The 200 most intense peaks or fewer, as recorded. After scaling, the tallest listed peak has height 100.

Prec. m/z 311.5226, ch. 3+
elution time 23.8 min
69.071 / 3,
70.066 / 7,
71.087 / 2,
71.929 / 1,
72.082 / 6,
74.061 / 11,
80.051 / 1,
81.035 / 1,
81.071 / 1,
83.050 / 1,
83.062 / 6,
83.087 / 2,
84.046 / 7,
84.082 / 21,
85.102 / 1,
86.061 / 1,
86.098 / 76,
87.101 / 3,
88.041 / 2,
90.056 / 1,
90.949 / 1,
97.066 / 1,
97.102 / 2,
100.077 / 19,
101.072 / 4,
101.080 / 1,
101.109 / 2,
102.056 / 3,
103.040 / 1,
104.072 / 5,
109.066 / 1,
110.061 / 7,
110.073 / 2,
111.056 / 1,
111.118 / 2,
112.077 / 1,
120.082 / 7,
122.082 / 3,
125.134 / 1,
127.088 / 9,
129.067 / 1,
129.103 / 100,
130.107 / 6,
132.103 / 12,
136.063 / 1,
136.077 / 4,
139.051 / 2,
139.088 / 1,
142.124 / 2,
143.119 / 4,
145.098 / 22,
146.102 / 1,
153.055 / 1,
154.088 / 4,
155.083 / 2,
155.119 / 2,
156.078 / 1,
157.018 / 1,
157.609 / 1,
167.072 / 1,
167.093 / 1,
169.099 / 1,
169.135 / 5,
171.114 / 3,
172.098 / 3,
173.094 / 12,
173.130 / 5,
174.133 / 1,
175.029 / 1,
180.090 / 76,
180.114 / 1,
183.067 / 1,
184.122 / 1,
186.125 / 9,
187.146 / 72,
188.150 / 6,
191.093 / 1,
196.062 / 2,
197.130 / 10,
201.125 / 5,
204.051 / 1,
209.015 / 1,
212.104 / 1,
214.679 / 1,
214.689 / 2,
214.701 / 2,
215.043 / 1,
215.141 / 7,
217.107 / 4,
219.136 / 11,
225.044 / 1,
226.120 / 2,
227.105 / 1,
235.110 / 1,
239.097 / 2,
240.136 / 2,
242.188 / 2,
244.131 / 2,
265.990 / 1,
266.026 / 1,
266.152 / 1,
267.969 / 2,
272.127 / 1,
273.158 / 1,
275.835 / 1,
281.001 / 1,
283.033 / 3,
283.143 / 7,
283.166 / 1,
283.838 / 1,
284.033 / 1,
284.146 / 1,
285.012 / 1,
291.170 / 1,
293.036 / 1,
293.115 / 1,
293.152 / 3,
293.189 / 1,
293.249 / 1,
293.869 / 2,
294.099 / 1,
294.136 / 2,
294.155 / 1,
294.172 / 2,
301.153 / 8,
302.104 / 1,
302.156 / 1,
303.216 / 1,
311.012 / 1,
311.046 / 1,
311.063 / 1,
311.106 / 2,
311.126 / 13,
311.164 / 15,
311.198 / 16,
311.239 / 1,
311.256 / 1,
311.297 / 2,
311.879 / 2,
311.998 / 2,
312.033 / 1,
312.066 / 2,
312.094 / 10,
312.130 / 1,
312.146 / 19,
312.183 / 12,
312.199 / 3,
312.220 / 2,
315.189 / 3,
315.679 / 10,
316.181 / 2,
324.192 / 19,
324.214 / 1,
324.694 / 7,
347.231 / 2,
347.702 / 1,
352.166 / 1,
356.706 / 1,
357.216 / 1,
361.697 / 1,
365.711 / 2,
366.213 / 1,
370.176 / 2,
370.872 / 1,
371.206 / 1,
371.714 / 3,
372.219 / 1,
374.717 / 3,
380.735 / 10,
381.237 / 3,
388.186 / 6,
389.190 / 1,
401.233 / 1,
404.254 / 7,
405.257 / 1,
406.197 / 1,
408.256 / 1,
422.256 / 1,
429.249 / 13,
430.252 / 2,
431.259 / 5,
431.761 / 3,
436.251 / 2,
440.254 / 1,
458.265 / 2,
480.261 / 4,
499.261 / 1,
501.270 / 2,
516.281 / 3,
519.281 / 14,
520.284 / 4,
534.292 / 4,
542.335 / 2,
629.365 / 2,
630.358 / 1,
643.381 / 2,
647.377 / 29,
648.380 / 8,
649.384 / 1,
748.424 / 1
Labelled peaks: 74.06 imm(T); 84.08 imm(K-NH3); 86.10 imm(L/I); 87.10 imm(L/I) 13C; 88.04 imm(D); 101.11 imm(K); 132.10 y(1); 145.10 a(2); 146.10 a(2) 13C; 155.08 b(2)-H2O; 173.09 b(2); 201.13 y(2)-H2O; 219.14 y(2); 273.16 internal GKS; 301.15 internal KDG; 302.16 internal KDG 13C; 315.19 y(6)-H2O++; 315.68 y(6)-NH3++; 316.18 y(6)-NH3++ 13C; 324.19 y(6)++; 324.69 y(6)++ 13C; 347.23 y(3); 357.22 internal IKD; 380.74 y(7)++; 381.24 y(7)++ 13C; 388.19 internal DGKS; 389.19 internal DGKS 13C; 401.23 b(8)++; 404.25 y(4); 405.26 y(4) 13C; 422.26 y(8)-H2O++; 429.25 internal KDGK; 430.25 internal KDGK 13C; 431.26 y(8)++; 431.76 y(8)++ 13C; 458.27 internal TIKD; 501.27 y(5)-H2O; 519.28 y(5); 520.28 y(5) 13C; 629.37 y(6)-H2O; 630.36 y(6)-H2O 13C; 647.38 y(6); 648.38 y(6) 13C; 649.38 y(6) 13C2
ID: ATIKDGKSL [confident]
Monoisotopic mass: 931.5338 Da
Precursor error: +13.0 ppm
Intensity explained: 34%
Bond coverage: 8 of 8
Source protein: Isocitrate dehydrogenase [NAD] subunit alpha, mitochondrial (IDH3A, P50213)
Protein positions: 333-341
Precursor neutral mass: 931.546 Da
Order not shown by the fragments: none

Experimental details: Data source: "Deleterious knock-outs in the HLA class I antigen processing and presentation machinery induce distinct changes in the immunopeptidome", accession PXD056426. The sample is from Homo sapiens. Experimental condition: strain: HAP1; material: cultured cells; extract: HLA class I immunopeptides (W6/32 immunoprecipitation). Protease: none. Spectra were recorded on Q Exactive HF using HCD fragmentation.